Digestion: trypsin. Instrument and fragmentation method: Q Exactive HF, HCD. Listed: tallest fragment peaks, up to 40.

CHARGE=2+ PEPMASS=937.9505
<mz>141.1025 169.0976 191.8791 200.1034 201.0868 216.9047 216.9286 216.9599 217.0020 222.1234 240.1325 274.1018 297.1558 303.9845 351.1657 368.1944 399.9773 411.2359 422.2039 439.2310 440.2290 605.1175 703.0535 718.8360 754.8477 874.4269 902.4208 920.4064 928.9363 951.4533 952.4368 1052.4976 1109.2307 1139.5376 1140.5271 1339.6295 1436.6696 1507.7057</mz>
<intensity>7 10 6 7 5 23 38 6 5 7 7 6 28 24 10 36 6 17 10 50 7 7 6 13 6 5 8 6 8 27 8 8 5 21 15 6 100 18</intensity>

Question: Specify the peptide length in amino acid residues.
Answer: Residues: 18.

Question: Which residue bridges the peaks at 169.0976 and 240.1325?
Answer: The match is alanine (A): gap 71.0349, residue mass 71.0371.

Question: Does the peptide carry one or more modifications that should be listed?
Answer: No, none.

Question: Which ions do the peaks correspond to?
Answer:
951.45: y8
1052.50: y9
1139.54: y10
1339.63: y12
1436.67: y13
718.84: y13++
1507.71: y14
902.42: y17++
169.10: b2
240.13: b3
368.19: b4
439.23: b5
222.12: b3-H2O
351.17: b4-NH3
422.20: b5-NH3
141.10: a2
411.24: a5
928.94: p-H2O++
200.10: internal AQ
201.09: internal AE
297.16: internal PAQ

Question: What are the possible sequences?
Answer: APAQAPAESTPTYETGQR - 0.99